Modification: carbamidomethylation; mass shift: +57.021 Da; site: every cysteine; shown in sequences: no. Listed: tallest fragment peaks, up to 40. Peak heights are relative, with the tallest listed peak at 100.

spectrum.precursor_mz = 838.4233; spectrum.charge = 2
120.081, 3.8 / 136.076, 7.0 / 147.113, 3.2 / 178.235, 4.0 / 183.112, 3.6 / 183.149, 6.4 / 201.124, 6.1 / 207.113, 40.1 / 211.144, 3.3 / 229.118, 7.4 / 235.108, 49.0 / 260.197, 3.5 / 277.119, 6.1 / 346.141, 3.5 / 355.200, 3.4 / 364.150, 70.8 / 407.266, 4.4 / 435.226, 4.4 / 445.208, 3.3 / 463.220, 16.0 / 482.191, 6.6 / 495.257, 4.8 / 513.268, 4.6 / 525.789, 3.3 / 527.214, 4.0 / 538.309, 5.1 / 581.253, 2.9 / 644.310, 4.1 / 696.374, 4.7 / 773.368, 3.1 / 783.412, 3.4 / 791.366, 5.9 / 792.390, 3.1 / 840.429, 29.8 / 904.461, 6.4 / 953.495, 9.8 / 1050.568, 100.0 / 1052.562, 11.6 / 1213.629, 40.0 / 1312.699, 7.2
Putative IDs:
- SFEVYPIGSSAMFLK 0.99
Modified residues: none | Theoretical neutral mass: 1674.8327 Da | Bond coverage: 11 of 14 | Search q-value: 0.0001 | Source protein: Hemolin (LOC113502124, A0A7E5WF33) | Order not fixed by the main ion series: S1-F2, P6-I7, S10-A11
Annotated peaks:
1050.568: y(10)
364.150: b(3)
235.108: b(2)
207.113: a(2)
1213.629: y(11)
840.429: y(8)
463.220: b(4)
229.118: internal-EV
1312.699: y(12)
136.076: Imm-Y
183.149: internal-PI-CO
201.124: internal-EV-CO
277.119: internal-FE
538.309: y(4)
696.374: y(6)
513.268: internal-PIGSSA
407.266: y(3)
435.226: a(4)
120.081: Imm-F
260.197: y(2)
346.141: b(3)-H2O
355.200: internal-PIGS
783.412: y(7)
211.144: internal-PI
445.208: b(4)-H2O
525.789: y(10)²⁺
147.113: y(1)

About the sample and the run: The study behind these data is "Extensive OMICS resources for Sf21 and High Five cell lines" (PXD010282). Species in the dataset: Spodoptera frugiperda and Trichoplusia ni. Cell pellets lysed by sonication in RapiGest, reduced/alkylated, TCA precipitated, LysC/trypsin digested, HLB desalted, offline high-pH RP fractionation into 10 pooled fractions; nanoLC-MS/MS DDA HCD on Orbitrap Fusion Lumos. Experimental condition: strain: High Five; material: cells; extract: tryptic peptides, high pH reversed-phase prefractionated; method: MaxQuant Andromeda peak list, HCD FTMS. Protein cleavage by trypsin. Fragment peaks have been charge-reduced to 1+ wherever their charge could be determined.